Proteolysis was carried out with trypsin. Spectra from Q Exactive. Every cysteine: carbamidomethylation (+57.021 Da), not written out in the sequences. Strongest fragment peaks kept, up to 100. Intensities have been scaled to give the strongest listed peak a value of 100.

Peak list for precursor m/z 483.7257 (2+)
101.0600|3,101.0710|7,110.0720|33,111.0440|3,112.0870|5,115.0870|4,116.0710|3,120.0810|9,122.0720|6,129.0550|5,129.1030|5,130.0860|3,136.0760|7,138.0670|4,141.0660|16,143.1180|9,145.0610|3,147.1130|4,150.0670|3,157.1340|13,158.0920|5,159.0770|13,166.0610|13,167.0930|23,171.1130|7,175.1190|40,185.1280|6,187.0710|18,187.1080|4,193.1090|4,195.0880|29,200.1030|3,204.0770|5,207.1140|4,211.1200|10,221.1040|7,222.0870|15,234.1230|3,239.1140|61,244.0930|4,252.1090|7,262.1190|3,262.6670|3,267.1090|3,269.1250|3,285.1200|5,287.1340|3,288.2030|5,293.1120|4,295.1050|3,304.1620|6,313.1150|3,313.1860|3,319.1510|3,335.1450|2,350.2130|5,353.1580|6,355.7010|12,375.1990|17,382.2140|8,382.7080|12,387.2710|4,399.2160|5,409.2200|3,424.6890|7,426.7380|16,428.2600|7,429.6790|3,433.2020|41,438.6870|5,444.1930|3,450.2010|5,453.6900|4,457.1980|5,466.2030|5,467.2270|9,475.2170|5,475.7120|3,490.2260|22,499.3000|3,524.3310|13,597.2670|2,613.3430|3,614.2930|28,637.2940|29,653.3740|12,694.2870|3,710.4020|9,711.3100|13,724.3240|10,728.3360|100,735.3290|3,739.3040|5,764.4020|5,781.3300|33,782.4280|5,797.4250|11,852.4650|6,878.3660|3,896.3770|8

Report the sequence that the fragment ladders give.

Neutral mass 965.437 Da (precursor m/z 483.7257, 2+).

y ladder (C-terminus first), start = water + proton (19.018):
y1 175.1190: +156.1012 = R
y2 304.1620: +129.0430 = E
y3 467.2270: +163.0650 = Y
y4 614.2930: +147.0660 = F
y5 728.3360: +114.0430 = N
Taking the last y ion from MH+ leaves 238.11 = a gap consistent with H + T

Starting from a proton (1.007), the b series reads from the N-terminus:
b2 239.1140: +238.1067 = a gap consistent with H + T
b3 353.1580: +114.0440 = N

So far the sequence reads <238.1067>NFYER, with masses in place of the unread parts.

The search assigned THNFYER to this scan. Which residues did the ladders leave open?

238.1067: TH, 238.107 by calculation
The peptide's calculated mass is 965.436 Da.

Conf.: confident, 99%
Identified fragments:
175.1190	y1+
304.1620	y2+
467.2270	y3+
614.2930	y4+
728.3360	y5+
433.2020	y6++
239.1140	b2+
353.1580	b3+
158.0920	y1-NH3+
287.1340	y2-NH3+
450.2010	y3-NH3+
597.2670	y4-NH3+
711.3100	y5-NH3+
424.6890	y6-NH3++
221.1040	b2-H2O+
335.1450	b3-H2O+
211.1200	a2+
475.2170	precursor-NH3++
234.1230	int NF-CO
252.1090	int HN
262.1190	int NF
293.1120	int YE
110.0720	immonium H
112.0870	immonium R-NH3
120.0810	immonium F
136.0760	immonium Y